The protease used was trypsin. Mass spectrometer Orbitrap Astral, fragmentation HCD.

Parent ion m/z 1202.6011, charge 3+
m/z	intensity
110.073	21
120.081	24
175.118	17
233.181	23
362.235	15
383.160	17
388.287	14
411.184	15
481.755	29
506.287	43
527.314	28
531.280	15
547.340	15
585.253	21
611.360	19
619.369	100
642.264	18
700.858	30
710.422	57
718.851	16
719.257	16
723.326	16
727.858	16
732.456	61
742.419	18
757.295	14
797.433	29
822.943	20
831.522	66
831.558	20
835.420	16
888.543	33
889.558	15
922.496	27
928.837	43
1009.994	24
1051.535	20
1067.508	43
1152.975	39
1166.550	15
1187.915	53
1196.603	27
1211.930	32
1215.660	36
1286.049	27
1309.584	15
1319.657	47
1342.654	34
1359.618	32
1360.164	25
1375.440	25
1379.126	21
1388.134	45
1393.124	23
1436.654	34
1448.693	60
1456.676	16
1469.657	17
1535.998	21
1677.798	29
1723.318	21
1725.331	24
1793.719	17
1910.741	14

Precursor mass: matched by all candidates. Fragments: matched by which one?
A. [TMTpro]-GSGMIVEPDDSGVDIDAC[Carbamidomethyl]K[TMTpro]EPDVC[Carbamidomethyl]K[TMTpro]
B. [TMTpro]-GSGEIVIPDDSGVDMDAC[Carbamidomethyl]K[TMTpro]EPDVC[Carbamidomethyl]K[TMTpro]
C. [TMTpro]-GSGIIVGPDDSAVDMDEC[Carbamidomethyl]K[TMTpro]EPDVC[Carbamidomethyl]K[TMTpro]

Candidate C, [TMTpro]-GSGIIVGPDDSAVDMDEC[Carbamidomethyl]K[TMTpro]EPDVC[Carbamidomethyl]K[TMTpro]. b and y ions matched to peaks: 9 for A, 9 for B and 17 for C.

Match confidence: almost certain, 99%
Fragment annotation:
710.422 → y3
922.496 → y5
1051.535 → y6
742.419 → y7^2
1009.994 → y11^2
1067.508 → y12^2
1359.618 → y18^2
1388.134 → y19^2
362.235 → b1
506.287 → b3
619.369 → b4
732.456 → b5
831.522 → b6
888.543 → b7
1215.660 → b10
1342.654 → b20^2
1448.693 → b22^2
1379.126 → y19-H2O^2
1196.603 → p-H2O^3
585.253 → PDDSAV internal